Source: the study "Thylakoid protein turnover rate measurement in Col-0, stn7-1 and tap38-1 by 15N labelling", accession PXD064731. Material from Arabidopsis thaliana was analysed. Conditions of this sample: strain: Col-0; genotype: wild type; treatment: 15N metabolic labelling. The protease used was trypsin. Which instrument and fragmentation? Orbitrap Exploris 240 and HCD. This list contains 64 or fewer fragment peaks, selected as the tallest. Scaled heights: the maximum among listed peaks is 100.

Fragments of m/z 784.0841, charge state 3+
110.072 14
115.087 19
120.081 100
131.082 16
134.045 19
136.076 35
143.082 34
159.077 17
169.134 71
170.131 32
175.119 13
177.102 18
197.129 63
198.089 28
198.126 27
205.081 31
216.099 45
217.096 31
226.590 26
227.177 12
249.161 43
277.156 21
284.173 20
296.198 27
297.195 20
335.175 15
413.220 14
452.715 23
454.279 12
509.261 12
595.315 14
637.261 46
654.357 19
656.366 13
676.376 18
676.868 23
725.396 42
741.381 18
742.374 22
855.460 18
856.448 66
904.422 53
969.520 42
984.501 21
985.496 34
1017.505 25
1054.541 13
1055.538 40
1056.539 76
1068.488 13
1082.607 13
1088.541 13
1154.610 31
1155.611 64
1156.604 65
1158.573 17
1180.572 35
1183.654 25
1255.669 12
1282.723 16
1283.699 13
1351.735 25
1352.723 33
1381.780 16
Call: ASGFSNEYIVVTILMAAEGIHK, probability 0.99
Matched intensity: 25%
Bonds covered: 11 of 21
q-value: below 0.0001
Explained peaks:
284.173	y2
454.279	y4
654.357	y6
725.396	y7
969.520	y9
1082.607	y10
1183.654	y11
1282.723	y12
1381.780	y13
159.077	b2
216.099	b3
198.089	b3-H2O
131.082	a2
110.072	Imm-H
120.081	Imm-F
136.076	Imm-Y